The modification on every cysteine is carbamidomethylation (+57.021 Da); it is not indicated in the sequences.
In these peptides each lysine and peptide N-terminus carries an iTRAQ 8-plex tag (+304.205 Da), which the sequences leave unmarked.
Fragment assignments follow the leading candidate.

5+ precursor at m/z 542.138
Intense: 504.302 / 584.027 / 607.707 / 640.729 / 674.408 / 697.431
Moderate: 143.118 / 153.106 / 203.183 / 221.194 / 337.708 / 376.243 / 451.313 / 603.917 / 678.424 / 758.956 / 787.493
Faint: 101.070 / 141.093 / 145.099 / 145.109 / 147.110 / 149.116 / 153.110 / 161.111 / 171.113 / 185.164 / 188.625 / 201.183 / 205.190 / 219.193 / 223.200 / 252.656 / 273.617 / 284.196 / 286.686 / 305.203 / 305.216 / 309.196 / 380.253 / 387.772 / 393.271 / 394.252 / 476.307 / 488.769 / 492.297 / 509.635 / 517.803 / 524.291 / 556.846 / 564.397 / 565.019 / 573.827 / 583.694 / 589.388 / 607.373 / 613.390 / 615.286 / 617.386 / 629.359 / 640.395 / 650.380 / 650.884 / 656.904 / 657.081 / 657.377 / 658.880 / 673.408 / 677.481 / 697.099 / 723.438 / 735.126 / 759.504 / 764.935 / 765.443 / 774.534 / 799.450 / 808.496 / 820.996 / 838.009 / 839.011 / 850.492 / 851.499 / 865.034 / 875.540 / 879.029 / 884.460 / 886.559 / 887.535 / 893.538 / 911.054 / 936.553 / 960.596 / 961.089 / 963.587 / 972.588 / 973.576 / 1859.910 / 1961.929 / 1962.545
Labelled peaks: 101.070 -> immonium Q, 143.118 -> int IG-CO, 171.113 -> int IG, 284.196 -> int IGI, 305.216 -> tag ion, 376.243 -> b1, 387.772 -> y4^2+, 451.313 -> y1, 476.307 -> a2, 504.302 -> b2, 564.397 -> y2, 565.019 -> y10^3+, 584.027 -> y11^3+, 589.388 -> a3, 603.917 -> y5^2+, 607.707 -> y12^3+, 617.386 -> b3, 640.729 -> y13^3+, 657.377 -> b4-NH3, 674.408 -> b4, 677.481 -> y3, 678.424 -> y14^3+, 697.431 -> y15^3+, 735.126 -> y16^3+, 759.504 -> a5, 774.534 -> y4, 787.493 -> b5, 875.540 -> y11^2+, 886.559 -> b6, 911.054 -> y12^2+, 960.596 -> y13^2+, 961.089 -> y13^2+ isotope
Plausible peptides:
* AQIGIVAGGGRTDKPLLK - confident
Formula: C100[13C]21H212N33[15N]3O32 | Theoretical neutral mass: 2705.6684 Da | Measured neutral mass: 2705.654 Da | Order not shown by the fragments: G9-D13

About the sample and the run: Organism: Phaeodactylum tricornutum. Run on LTQ Orbitrap Velos.